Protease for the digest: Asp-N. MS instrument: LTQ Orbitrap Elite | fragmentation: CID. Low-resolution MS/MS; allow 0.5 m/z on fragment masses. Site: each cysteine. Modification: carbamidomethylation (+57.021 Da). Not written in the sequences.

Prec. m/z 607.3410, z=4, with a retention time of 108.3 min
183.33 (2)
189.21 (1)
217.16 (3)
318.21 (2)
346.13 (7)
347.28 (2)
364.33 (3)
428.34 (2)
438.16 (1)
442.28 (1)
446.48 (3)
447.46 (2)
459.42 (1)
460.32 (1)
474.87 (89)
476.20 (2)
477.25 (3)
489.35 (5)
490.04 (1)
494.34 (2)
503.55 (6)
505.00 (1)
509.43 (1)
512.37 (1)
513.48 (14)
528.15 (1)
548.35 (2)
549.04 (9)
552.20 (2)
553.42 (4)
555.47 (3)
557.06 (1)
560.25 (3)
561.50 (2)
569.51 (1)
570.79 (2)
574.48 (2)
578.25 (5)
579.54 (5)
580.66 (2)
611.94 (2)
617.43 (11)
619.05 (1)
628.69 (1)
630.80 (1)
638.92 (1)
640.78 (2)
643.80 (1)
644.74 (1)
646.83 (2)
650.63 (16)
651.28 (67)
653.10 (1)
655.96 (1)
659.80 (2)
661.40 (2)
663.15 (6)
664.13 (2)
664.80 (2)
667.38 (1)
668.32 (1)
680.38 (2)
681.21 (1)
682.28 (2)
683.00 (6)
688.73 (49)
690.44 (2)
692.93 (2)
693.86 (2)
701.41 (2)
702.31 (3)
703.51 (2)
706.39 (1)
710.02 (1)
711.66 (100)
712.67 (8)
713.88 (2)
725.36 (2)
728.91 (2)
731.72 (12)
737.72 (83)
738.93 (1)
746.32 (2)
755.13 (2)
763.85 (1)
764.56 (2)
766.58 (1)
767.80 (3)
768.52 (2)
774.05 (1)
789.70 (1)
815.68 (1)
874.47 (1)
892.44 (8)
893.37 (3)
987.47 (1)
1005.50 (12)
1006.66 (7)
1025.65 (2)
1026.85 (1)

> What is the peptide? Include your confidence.
  DTFLTGEKIPLWPLLQKGRDV [high, 99%]

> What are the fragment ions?
| m/z | ion |
|---|---|
| 574.48 | y5 |
| 1025.65 | y9 |
| 513.48 | y9++ |
| 711.66 | y12++ |
| 474.87 | y12+++ |
| 650.63 | y17+++ |
| 688.73 | y18+++ |
| 737.72 | y19+++ |
| 217.16 | b2 |
| 477.25 | b4 |
| 578.25 | b5 |
| 892.44 | b8 |
| 1005.50 | b9 |
| 549.04 | y14-H2O+++ |
| 346.13 | b3-H2O |
| 560.25 | b5-H2O |
| 746.32 | b7-H2O |
| 617.43 | y16+++ or b6-H2O |
| 893.37 | b8 isotope |
| 1006.66 | b9 isotope |
| 1026.85 | y9 isotope |

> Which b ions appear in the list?
b2, b4, b5, b8 and b9.

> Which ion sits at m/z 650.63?
m/z 650.63 represents y17+++, namely the last 17 residues (TGEKIPLWPLLQKGRDV), charge 3+.